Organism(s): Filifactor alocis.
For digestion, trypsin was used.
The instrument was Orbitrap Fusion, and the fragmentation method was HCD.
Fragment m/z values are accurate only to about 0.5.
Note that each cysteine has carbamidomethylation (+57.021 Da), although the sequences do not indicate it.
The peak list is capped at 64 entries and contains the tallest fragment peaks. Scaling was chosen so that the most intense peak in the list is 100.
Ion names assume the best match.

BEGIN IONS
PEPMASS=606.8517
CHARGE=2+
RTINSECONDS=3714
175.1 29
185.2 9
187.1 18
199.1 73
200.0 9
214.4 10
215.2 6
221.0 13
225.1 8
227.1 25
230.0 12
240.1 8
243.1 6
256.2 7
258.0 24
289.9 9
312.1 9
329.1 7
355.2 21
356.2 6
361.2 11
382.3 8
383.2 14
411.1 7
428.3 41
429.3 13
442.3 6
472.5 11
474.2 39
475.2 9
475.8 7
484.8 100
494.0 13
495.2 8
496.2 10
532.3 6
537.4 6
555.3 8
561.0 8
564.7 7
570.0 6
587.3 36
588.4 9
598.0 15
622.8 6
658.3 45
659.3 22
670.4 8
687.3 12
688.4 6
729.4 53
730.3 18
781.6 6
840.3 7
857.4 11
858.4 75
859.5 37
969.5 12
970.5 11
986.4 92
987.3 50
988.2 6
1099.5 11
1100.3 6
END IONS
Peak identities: y1 at 175.1, y3 at 361.2, y4 at 474.2, y5 at 587.3, y6 at 658.3, y7 at 729.4, y8 at 858.4, y9 at 986.4, y10 at 1099.5, b2 at 227.1, b3 at 355.2, b5 at 555.3, y9-17 at 969.5, a2 at 199.1, parent-18^2 at 598.0, b3 iso1 at 356.2, y4 iso1 at 475.2, y5 iso1 at 588.4, y6 iso1 at 659.3, y7 iso1 at 730.3, y8 iso1 at 859.5, y9 iso1 at 987.3
Candidate peptides:
- IIQEAAILADR (99%)
Theoretical neutral mass: 1211.6874 Da | Mass error: +1.2 ppm | Intensity explained: 58% | Backbone bonds with an ion: 9 of 10 | Source protein: TIGR00255 family protein (HMPREF0389_00061, D6GR57) | Stretches of unproven order: A9-D10